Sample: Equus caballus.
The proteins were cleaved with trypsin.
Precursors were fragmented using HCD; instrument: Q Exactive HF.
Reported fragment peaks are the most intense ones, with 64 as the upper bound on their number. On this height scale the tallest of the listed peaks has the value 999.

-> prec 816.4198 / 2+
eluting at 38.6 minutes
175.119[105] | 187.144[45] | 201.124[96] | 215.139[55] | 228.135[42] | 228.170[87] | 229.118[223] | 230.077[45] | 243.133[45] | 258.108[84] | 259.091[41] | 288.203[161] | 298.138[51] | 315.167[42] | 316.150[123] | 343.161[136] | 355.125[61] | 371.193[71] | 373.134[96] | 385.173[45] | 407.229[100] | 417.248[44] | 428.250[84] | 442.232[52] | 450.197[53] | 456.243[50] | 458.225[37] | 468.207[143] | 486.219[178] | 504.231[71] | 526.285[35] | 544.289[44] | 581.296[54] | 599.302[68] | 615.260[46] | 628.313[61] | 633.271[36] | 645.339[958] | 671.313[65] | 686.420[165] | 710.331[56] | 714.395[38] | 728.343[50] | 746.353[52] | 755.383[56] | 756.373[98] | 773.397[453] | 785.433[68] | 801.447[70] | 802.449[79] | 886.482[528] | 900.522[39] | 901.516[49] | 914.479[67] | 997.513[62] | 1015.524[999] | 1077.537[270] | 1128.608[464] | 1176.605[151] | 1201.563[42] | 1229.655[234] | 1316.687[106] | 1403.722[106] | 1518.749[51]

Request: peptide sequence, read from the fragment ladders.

The precursor ion (m/z 816.4198, charge 2+) has a neutral mass of 1630.825 Da.

Here is the y series, read from the C-terminus and starting from water plus a proton (19.018):
y1 175.119: +156.101 = R
y2 288.203: +113.084 = L/I
y3 417.248: +129.045 = E
y5 645.339: +228.091 = possibly M + P, or N + N
y6 773.397: +128.058 = Q
y7 886.482: +113.085 = L/I
y8 1015.524: +129.042 = E
y9 1128.608: +113.084 = L/I
y10 1229.655: +101.047 = T
y11 1316.687: +87.032 = S
y12 1403.722: +87.035 = S
y13 1518.749: +115.027 = D
Remainder from the last y ion to MH+: 113.08 = L/I

b ions read from the N-terminal end; the starting point is a proton (1.007):
b2 229.118: +228.111 = possibly D + L/I, or E + V, or M + P
b3 316.150: +87.032 = S
b5 504.231: +188.081 = possibly G + M, or S + T
b7 746.353: +242.122 = possibly E + L/I, or K + N

That gives LDSSTLELQ<228.091>ELR; these steps do not settle the rest. L stands for leucine or isoleucine, which have the same mass.

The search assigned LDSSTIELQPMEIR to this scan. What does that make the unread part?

- PM: calculated 228.093, observed 228.091
Total: 1630.824 Da calculated, 1630.825 Da from the precursor.

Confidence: 99%
Labelled peaks: y8+ = 1015.524, y5+ = 645.339, y7+ = 886.482, y9+ = 1128.608, y6+ = 773.397, y10+ = 1229.655, b2+ = 229.118, b5-H2O+ = 486.219, y2+ = 288.203, b3+ = 316.150, y12+ = 1403.722, y11+ = 1316.687, y1+ = 175.119, y6-NH3+ = 756.373, a2+ = 201.124, b5+ = 504.231, internal-ELQ = 371.193, b6-H2O+ = 599.302, y8-H2O+ = 997.513, y5-NH3+ = 628.313, y6-H2O+ = 755.383, internal-TI = 215.139, b7+ = 746.353, b3-H2O+ = 298.138, y13+ = 1518.749, b7-H2O+ = 728.343, internal-IE = 243.133, b4-H2O+ = 385.173, internal-TI-CO = 187.144, y3+ = 417.248